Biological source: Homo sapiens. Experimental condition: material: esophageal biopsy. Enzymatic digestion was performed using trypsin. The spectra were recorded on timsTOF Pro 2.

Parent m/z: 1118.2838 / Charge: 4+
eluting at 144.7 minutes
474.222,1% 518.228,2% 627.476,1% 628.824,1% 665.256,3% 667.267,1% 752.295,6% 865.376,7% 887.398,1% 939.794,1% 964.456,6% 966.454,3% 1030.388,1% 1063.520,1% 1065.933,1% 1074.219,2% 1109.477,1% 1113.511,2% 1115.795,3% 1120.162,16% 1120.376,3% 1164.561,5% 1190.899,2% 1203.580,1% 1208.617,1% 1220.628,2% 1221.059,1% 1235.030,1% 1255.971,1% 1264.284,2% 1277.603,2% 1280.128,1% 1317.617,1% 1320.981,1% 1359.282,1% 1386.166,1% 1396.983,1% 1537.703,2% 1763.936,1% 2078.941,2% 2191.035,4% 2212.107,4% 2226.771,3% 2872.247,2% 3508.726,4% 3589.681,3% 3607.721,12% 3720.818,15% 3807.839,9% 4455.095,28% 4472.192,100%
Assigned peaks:
518.228 → y4
665.256 → y5 +M[Oxidation]
752.295 → y6 +S
865.376 → y7 +L
964.456 → y8 +V
1063.520 → y9 +V
474.222 → y8-NH3(2+)
887.398 → y16-NH3(2+)
966.454 → b9-H2O
Possible identities:
  VDALIDEIDFLRTLYDAELSQMQSHISDTSVVLSM[Oxidation]DNNR: tentative